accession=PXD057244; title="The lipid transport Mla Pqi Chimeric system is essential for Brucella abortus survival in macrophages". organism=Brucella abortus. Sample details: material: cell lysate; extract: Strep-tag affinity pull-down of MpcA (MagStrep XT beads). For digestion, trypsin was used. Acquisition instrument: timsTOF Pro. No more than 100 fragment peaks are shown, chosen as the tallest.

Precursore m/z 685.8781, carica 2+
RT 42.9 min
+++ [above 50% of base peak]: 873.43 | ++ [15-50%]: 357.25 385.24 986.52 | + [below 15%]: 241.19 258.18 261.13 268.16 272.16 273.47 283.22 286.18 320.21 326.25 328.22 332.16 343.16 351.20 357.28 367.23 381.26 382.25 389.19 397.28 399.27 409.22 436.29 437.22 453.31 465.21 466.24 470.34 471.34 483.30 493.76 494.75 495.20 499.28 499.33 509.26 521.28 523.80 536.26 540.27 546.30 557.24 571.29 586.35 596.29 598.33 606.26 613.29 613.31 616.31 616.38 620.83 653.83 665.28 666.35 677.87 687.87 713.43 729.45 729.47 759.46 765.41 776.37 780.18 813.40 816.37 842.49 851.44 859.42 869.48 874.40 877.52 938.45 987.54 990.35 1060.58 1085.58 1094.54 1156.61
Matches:
1. ITAVLPYFGYAR (almost certain, 99%)
Modifications: none
Calculated monoisotopic mass: 1369.7394 Da
Precursor mass error: +1.6 ppm
Matched intensity: 67%
Cleavages seen: 8 of 11
Taxon: Brucella abortus
Order not shown by the fragments: I1-T2, Y10-R12
Peak identities:
a3: 258.18
b3-H2O: 268.16
b3: 286.18
a4: 357.25
b4-H2O: 367.23
b4: 385.24
y3: 409.22
y7++: 437.22
int. PYFG: 465.21
y4: 466.24
y8++: 493.76
int. LPYF: 521.28
y5-NH3: 596.29
y5: 613.31
y11-NH3++: 620.83
y6: 776.37
y7: 873.43
y8: 986.52
y9: 1085.58
y10: 1156.61